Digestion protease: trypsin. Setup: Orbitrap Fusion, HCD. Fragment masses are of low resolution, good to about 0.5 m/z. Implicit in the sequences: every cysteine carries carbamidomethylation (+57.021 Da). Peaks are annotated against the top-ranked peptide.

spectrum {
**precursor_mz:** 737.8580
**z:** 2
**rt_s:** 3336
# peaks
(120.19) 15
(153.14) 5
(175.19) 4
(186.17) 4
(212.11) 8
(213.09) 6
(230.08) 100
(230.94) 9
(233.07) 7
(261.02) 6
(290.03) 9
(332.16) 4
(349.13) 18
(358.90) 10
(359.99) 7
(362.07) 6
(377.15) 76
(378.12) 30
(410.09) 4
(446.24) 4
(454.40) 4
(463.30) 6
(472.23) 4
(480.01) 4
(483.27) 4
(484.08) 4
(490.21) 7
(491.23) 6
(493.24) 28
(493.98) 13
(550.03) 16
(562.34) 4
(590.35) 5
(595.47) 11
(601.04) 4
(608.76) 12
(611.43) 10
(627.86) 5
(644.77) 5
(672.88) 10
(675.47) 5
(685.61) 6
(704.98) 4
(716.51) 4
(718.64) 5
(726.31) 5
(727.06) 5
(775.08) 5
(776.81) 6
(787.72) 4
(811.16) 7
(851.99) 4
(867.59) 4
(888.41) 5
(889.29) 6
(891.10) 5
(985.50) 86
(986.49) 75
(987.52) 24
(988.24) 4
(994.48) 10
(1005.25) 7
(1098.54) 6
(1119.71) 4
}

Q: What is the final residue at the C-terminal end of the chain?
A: Arginine, symbol R.

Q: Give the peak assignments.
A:
175.19 → y1 +R
290.03 → y2 +D
611.43 → y5 +ALH
888.41 → y7 +YN
985.50 → y8 +P
493.24 → y8²⁺
1098.54 → y9 +I
550.03 → y9²⁺
230.08 → b2 +DN
377.15 → b3 +F
490.21 → b4 +I
410.09 → y3-NH3
212.11 → b2-H2O
472.23 → b4-H2O
349.13 → a3
120.19 → imm F

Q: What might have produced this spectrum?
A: DNFIPYNALHDR (confidence 0.99)

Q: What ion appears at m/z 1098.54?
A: The signal at m/z 1098.54 is annotated y9: the last 9 residues (IPYNALHDR), charge 1+.

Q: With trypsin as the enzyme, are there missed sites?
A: No, none.

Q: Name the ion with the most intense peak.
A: The m/z 230.08 peak is b2, meaning the first 2 residues (DN), charge 1+.

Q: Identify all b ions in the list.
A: b2, b3 and b4.